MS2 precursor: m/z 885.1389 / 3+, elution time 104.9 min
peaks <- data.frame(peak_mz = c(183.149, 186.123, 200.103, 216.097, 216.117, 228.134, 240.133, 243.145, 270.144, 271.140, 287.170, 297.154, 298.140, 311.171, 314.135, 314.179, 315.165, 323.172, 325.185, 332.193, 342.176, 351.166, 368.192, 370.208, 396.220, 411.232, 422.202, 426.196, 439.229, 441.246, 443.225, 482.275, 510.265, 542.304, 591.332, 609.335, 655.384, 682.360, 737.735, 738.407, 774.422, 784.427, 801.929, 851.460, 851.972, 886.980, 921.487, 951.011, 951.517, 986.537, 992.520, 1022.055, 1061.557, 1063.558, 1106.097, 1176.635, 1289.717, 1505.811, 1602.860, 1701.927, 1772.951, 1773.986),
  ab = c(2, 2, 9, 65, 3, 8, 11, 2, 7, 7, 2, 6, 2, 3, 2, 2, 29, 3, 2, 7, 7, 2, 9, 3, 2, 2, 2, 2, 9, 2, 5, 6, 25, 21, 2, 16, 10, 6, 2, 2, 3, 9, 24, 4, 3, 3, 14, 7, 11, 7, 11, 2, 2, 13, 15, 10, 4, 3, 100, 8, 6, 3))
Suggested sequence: TNVQPAAAGAAVPSELLAAHELPGAAAR
Match confidence: very strong
Modified residues: none
Mass error: -1.3 ppm
Bonds covered: 18 of 27
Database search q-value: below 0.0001
Protein: Uncharacterized protein (CHLRE_12g513950v5, A8JHB2)
Taxon: Chlamydomonas reinhardtii
Precursor neutral mass: 2652.395 Da
Assigned peaks: y6 542.30, y7 +L 655.38, y8 +E 784.43, y9 +H 921.49, y10 +A 992.52, y11 +A 1063.56, y12 +L 1176.64, y13 +L 1289.72, y15 +SE 1505.81, y16 +P 1602.86, y16(2+) 801.93, y17 +V 1701.93, y17(2+) 851.46, y18 +A 1772.95, y18(2+) 886.98, y20(2+) +GA 951.01, y21(2+) +A 986.54, y22(2+) +A 1022.06, y24(2+) +PA 1106.10, b2 +TN 216.10, b3 +V 315.17, b4 +Q 443.23, b7 +PAA 682.36, b3-18 297.15, b3-17 298.14, b4-17 426.20, a3 287.17, int(AAG) 200.10, int(VQ) 228.13, int(PAA) 240.13, int(AAAG) 271.14, int(PAAA) 311.17, int(PSE) 314.14, int(VQP) 325.19, int(NVQ) 342.18, int(QPAA) 368.19, int(VQPA) 396.22, int(NVQP) 439.23, y20(2+) 13C 951.52

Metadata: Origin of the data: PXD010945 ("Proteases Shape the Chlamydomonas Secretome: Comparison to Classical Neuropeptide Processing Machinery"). The sample material stems from Chlamydomonas reinhardtii. Conditions of this sample: material: soluble secretome of mating gametes; extract: SDS-PAGE gel slice, tryptic digest. Digestion: trypsin. MS instrument: Orbitrap Fusion.